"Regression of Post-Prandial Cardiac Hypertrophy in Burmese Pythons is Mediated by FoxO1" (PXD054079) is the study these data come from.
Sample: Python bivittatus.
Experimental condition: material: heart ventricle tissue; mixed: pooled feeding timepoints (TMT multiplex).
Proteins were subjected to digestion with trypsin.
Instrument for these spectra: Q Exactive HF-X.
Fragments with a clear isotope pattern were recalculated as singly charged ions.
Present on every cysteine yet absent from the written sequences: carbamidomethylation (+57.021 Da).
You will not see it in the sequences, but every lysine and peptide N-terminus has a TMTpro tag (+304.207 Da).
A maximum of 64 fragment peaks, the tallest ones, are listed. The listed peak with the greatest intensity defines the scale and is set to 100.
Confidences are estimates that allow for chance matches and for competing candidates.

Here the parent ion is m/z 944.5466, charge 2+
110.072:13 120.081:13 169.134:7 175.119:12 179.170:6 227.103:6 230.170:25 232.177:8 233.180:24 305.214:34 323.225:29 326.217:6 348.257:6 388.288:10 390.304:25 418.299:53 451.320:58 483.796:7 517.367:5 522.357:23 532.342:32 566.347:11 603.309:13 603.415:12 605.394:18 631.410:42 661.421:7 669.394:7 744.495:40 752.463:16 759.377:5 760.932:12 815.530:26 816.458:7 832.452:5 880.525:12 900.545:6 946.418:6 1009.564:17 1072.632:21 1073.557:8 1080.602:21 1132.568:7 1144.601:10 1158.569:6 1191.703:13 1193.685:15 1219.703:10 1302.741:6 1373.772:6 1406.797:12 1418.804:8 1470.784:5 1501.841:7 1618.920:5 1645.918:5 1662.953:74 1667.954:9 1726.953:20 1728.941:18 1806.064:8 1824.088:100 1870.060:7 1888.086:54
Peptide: INVLAEQFM(ox)AK
Reliability: 0.99
Could also be: none found
Chemical formula: C73[13C]14H144N16[15N]4O23S | Calculated mass: 1887.0785 Da | Precursor mass error: +0.1 ppm | Cleavages seen: 9 of 10 | Protein: Apovitellenin-1 (LOC103065830, A0A9F2R4I1) | Location: 85-95 | Order not fixed by the main ion series: E6-Q7
Annotation:
110.072 13 unknown
120.081 13 Imm-F
169.134 7 unknown
175.119 12 unknown
179.170 6 unknown
227.103 6 unknown
230.170 25 unknown
232.177 8 unknown
233.180 24 unknown
305.214 34 intact tag
323.225 29 unknown
326.217 6 unknown
348.257 6 unknown
388.288 10 unknown
390.304 25 a1
418.299 53 b1
451.320 58 y1
483.796 7 unknown
517.367 5 unknown
522.357 23 y2
532.342 32 b2
566.347 11 unknown
603.309 13 unknown
603.415 12 a3
605.394 18 y3-CH4SO
631.410 42 b3
661.421 7 unknown
669.394 7 y3
744.495 40 b4
752.463 16 y4-CH4SO
759.377 5 unknown
760.932 12 unknown
815.530 26 b5
816.458 7 y4
832.452 5 unknown
880.525 12 y5-CH4SO
900.545 6 unknown
946.418 6 unknown
1009.564 17 y6-CH4SO
1072.632 21 b7
1073.557 8 y6
1080.602 21 y7-CH4SO
1132.568 7 unknown
1144.601 10 y7
1158.569 6 unknown
1191.703 13 a8
1193.685 15 y8-CH4SO
1219.703 10 b8
1302.741 6 b9-CH4SO
1373.772 6 b10-CH4SO
1406.797 12 y10-CH4SO
1418.804 8 unknown
1470.784 5 y10
1501.841 7 unknown
1618.920 5 unknown
1645.918 5 unknown
1662.953 74 unknown
1667.954 9 unknown
1726.953 20 unknown
1728.941 18 unknown
1806.064 8 unknown
1824.088 100 unknown
1870.060 7 unknown
1888.086 54 precursor